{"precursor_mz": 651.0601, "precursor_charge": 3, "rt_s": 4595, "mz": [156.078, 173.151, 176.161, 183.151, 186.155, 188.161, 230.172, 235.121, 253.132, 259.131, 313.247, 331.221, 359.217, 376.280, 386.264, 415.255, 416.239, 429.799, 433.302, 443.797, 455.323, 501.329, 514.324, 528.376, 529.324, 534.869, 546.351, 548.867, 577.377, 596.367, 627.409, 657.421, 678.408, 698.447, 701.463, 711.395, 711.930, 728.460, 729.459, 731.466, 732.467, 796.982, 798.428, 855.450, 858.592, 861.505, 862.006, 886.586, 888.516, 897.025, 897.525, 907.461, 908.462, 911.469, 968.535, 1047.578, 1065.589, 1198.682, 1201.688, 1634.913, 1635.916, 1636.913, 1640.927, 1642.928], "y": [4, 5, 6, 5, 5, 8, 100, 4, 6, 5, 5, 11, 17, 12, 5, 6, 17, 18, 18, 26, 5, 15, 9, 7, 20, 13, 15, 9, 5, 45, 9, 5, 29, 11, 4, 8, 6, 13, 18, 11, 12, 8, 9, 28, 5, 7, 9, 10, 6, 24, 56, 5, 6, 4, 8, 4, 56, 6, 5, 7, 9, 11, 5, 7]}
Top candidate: (+229.16)-EGLK(+229.16)PLGSDYGK(+229.16) (confidence 0.99)
Mods: a TMT 6/10/11-plex tag on the N-terminus, a TMT 6/10/11-plex tag on K4 and a TMT 6/10/11-plex tag on K12; Mass error: +9.7 ppm; Matched intensity: 57%; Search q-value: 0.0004; Protein match: Oligopeptidase F (Dhaf_3050, B8G012); Position in protein: 329-340; Species: Desulfitobacterium hafniense; Precursor neutral mass: 1950.158 Da; Residues whose order the peaks leave open: none
Peak assignments: 230.17 whole tag | 331.22 a1 | 359.22 b1 | 376.28 y1 | 416.24 b2 | 433.30 y2 | 443.80 b4^2 | 455.32 int. K(+229.16)P | 501.33 a3 | 528.38 int. GLK(+229.16) | 529.32 b3 | 548.87 b6^2 | 577.38 b7^2 | 596.37 y3 | 678.41 b9^2 | 711.40 y4 | 711.93 y9^2 | 796.98 y11^2 | 798.43 y5 | 855.45 y6 | 858.59 a4 | 886.59 b4 | 968.54 y7 | 1047.58 y8-H2O | 1065.59 y8

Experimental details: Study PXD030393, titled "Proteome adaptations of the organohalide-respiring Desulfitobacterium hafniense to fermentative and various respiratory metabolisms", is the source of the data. Taxonomy: Desulfitobacterium hafniense DCB-2. Conditions of this sample: strain: DCB-2; material: cells; extract: OFF-Gel peptide fraction; fraction: 06. Protein digestion was performed with trypsin. Instrument: Orbitrap Fusion Lumos; fragmentation: HCD.